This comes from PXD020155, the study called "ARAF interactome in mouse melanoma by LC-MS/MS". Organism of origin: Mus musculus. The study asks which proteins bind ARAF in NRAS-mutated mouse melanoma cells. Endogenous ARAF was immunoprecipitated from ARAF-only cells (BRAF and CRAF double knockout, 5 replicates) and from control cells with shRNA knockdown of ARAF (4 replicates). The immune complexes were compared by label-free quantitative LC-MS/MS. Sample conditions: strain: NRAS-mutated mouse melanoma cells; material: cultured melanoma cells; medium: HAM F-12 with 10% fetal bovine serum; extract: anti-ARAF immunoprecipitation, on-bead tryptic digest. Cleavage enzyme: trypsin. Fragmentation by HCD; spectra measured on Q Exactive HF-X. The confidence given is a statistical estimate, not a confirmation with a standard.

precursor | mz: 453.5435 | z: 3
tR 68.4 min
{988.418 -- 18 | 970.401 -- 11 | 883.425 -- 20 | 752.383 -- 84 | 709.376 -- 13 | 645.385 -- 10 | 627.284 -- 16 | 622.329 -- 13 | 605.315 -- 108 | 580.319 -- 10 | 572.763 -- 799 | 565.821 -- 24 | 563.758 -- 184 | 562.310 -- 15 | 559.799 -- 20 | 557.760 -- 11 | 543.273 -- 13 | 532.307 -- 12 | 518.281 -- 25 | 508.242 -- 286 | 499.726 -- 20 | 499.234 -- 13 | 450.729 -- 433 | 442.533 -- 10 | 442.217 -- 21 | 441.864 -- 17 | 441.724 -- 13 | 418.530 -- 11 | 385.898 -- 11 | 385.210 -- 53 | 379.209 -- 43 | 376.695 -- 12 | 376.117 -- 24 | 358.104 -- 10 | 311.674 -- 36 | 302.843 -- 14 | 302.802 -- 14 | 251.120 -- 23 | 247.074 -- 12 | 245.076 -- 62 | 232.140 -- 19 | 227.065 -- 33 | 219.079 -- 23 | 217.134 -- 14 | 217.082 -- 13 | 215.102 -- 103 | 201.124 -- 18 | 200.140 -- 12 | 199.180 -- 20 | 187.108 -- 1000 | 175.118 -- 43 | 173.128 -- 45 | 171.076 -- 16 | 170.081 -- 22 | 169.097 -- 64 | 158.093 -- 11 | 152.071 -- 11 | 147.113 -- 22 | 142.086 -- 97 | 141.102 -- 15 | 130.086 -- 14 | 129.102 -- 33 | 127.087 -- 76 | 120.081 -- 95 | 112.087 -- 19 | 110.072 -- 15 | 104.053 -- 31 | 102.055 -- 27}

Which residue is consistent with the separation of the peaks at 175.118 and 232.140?
For a gap of 57.022, the match is glycine (G), with residue mass 57.021.

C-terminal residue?
Arginine, i.e. R.

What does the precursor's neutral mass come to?
1357.609 Da, i.e. (m/z − 1.00728) × 3.

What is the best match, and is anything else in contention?
DVEDMFSRFGR (0.99)

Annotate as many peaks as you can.
102.055 → E immonium
104.053 → M immonium
112.087 → R-NH3 immonium
120.081 → F immonium
158.093 → y(1)-NH3
175.118 → y(1)
187.108 → a(2)
215.102 → b(2)
217.082 → int ED-CO
219.079 → int DM-CO
227.065 → int ED-H2O
232.140 → y(2)
245.076 → int ED
247.074 → int DM
311.674 → y(5)++
358.104 → int EDM-H2O
376.117 → int EDM
376.695 → y(6)-NH3++
379.209 → y(3)
385.210 → y(6)++
441.724 → y(7)-H2O++
442.217 → y(7)-NH3++
450.729 → y(7)++
499.234 → y(8)-H2O++
499.726 → y(8)-NH3++
508.242 → y(8)++
518.281 → y(4)-NH3
563.758 → y(9)-H2O++
572.763 → y(9)++
605.315 → y(5)-NH3
752.383 → y(6)-NH3
883.425 → y(7)-NH3

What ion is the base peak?
Ion: a(2). m/z: 187.108. Corresponds to the first 2 residues (DV), charge 1+, minus CO.

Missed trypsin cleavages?
Yes, 1; the enzyme did not cut after R8.